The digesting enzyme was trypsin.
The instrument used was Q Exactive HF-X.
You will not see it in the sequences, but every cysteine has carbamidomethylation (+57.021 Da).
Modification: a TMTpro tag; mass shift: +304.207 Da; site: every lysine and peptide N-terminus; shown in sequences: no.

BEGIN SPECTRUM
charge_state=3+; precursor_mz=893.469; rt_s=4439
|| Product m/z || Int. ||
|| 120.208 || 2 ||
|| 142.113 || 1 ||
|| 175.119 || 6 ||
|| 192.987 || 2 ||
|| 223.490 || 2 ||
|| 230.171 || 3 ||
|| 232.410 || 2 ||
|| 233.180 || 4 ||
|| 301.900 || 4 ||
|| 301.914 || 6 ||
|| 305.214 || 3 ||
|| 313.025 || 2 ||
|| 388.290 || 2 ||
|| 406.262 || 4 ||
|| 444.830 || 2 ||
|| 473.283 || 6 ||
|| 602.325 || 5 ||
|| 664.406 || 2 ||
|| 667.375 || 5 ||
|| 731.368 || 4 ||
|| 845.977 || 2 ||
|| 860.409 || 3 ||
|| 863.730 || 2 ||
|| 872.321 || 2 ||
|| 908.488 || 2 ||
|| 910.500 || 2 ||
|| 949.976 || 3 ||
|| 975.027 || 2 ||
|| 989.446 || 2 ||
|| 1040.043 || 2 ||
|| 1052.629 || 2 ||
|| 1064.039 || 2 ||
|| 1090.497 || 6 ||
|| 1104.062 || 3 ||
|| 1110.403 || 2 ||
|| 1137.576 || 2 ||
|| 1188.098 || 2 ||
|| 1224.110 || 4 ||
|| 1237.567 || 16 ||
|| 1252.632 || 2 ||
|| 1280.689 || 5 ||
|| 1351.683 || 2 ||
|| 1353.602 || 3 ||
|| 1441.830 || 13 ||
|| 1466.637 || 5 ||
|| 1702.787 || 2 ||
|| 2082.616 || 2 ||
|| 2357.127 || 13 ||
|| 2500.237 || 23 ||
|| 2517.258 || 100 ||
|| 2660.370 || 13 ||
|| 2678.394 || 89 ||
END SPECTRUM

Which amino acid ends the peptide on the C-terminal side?
It is arginine (R).

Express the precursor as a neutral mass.
Using (m/z − 1.00728) × 3, the mass is 2677.385 Da.

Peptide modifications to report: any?
Negative.

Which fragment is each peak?
  175.12 y1
  473.28 y4
  602.33 y5
  731.37 y6
  860.41 y7
  989.45 y8
  1090.50 y9
  1237.57 y10
  1466.64 y12
  949.98 y13++
  406.26 b1
  667.38 b3
  1441.83 b7
  1252.63 b16++
  2678.39 parent
  305.21 intact tag

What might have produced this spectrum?
* TFNIKNDFTEEEEAQVR | 99%

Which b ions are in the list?
b1, b3, b7 and b16.